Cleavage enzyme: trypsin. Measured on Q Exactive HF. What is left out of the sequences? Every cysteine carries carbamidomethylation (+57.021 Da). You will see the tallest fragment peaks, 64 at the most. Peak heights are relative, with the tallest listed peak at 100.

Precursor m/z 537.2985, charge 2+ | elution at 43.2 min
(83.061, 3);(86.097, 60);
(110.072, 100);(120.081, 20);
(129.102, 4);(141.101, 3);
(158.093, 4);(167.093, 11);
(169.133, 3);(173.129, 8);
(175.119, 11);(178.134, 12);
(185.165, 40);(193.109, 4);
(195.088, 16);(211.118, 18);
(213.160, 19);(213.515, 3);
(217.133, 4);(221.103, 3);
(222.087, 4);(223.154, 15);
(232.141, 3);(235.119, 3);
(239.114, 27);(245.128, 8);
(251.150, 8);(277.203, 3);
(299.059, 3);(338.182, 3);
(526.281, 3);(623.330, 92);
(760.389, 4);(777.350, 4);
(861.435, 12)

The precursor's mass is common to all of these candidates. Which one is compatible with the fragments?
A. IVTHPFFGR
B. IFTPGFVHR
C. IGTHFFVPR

A, peptide IVTHPFFGR.

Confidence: 99%
Interpreted peaks: {"y(1)": 175.119, "y(2)": 232.141, "y(4)": 526.281, "y(5)": 623.330, "y(6)": 760.389, "y(7)": 861.435, "b(2)": 213.160, "y(1)-17": 158.093, "b(4)-18^2": 217.133, "a(2)": 185.165, "int TH-28": 211.118, "int TH-18": 221.103, "int HP": 235.119, "int TH": 239.114, "int PF": 245.128, "int VTH": 338.182, "imm(L/I)": 86.097, "imm(H)": 110.072, "imm(F)": 120.081}